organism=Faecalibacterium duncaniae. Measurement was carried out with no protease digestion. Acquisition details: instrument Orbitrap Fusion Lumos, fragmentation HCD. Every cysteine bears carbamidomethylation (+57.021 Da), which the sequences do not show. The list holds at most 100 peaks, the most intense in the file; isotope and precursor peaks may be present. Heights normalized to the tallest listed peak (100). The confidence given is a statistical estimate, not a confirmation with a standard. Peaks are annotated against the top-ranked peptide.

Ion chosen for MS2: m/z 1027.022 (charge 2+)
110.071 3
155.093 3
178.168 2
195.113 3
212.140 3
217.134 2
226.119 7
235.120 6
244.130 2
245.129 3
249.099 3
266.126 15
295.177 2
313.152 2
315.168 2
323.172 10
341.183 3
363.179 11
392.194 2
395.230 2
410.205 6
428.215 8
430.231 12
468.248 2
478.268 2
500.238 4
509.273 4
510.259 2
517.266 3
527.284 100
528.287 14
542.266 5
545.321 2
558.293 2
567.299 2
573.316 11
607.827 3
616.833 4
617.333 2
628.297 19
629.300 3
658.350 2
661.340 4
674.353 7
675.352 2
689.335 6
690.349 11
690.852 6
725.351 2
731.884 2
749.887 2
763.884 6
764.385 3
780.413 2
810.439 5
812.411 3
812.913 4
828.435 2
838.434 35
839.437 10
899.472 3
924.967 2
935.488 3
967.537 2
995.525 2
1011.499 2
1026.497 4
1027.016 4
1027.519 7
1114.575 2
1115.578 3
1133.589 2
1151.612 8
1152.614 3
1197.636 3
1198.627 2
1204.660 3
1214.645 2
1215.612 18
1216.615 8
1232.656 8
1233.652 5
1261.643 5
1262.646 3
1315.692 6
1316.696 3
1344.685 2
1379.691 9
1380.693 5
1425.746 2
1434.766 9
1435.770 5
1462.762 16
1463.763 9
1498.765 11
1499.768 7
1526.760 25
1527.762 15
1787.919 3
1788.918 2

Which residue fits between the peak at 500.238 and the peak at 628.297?
For a gap of 128.059, the match is glutamine (Q), with residue mass 128.059.

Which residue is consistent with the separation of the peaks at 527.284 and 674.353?
A residue mass of 147.068, that of phenylalanine (F), matches the observed gap of 147.069.

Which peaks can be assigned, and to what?
y4 (430.231); y5 +P (527.284); y6 +F (674.353); y11 (1215.612); y13 +PL (1425.746); y16 +PHQ (1787.919); b2 +HQ (266.126); b3 +P (363.179); b4 +H (500.238); b5 +Q (628.297); b6 +P (725.351); b7 +L (838.434); b8 +P (935.488); b10 +PT (1133.589); b10 2+ (567.299); b11 +V (1232.656); b11 2+ (616.833); b12 +M[Oxidation] (1379.691); b12 2+ (690.349); b13 +F (1526.760); b13 2+ (763.884); b14 2+ +P (812.411); b16 2+ +PQ (924.967); y3-H2O (315.168); y5-H2O (509.273); y5-NH3 (510.259); y11-CH4SO (1151.612); b2-NH3 (249.099); b10-H2O (1115.578); b10-H2O 2+ (558.293); b11-H2O (1214.645); b11-H2O 2+ (607.827); b12-CH4SO (1315.692); b13-CH4SO (1462.762); a7 (810.439); a11 (1204.660); a13 (1498.765); p 2+ (1027.016); int(PP) (195.113); int(FP-CO) (217.134); int(QP) (226.119); int(PH) (235.120); int(FP) (245.129); int(PQS) (313.152); int(PPQ) (323.172); int(PPTV) (395.230); int(PPQS) (410.205); int(PPTVM[Oxidation]) (542.266); int(PHQPL) (573.316); int(PPTVM[Oxidation]F) (689.335); immonium H (110.071); y5 M+1 (528.287); b11 2+ M+1 (617.333); b5 M+1 (629.300); y6 M+1 (675.352); b12 2+ M+1 (690.852); b13 2+ M+1 (764.385); b14 2+ M+1 (812.913); b7 M+1 (839.437); p 2+ M+1 (1027.519); y11-CH4SO M+1 (1152.614); y11 M+1 (1216.615); b11 M+1 (1233.652); b12-CH4SO M+1 (1316.696); b12 M+1 (1380.693); b13-CH4SO M+1 (1463.763); a13 M+1 (1499.768); b13 M+1 (1527.762); y16 M+1 (1788.918)

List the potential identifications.
HQPHQPLPPTVM[Oxidation]FPPQSV
Certainty: very high

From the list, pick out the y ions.
y4, y5, y6, y11, y13 and y16.

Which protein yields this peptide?
Beta-casein (CSN2, P02666, Bos taurus), residues 160 to 177.

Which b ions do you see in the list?
b2, b3, b4, b5, b6, b7, b8, b10, b11, b12, b13, b14 and b16.